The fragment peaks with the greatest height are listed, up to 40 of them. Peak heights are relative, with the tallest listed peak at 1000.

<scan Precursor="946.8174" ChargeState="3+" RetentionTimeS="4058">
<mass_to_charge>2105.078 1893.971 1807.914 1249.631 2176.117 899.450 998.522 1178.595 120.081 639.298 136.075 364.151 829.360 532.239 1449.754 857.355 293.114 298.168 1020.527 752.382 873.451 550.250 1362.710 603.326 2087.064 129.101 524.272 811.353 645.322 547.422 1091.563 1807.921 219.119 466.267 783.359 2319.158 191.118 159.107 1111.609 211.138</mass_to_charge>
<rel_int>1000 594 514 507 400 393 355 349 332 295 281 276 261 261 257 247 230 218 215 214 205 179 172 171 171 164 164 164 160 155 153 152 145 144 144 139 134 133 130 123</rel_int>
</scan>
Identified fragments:
466.267,y4+
603.326,y5+
873.451,y8+
1020.527,y9+
1091.563,y10+
1178.595,y11+
1249.631,y12+
1362.710,y13+
1449.754,y14+
1807.914,y17+
2105.078,y20+
2176.117,y21+
550.250,b5+
129.101,y1-H2O+
2087.064,y20-H2O+
532.239,b5-H2O+
645.322,b6-H2O+
293.114,internal YE
364.151,internal YEA
120.081,imm. F
136.075,imm. Y
Shortlist:
  SVYEALAPISPNFSIASAFGNVHGVYK, secure
Theoretical neutral mass: 2837.4388 Da
Explained intensity: 60%
Backbone bonds with an ion: 13 of 26
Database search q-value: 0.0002

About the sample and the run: Protease used: trypsin.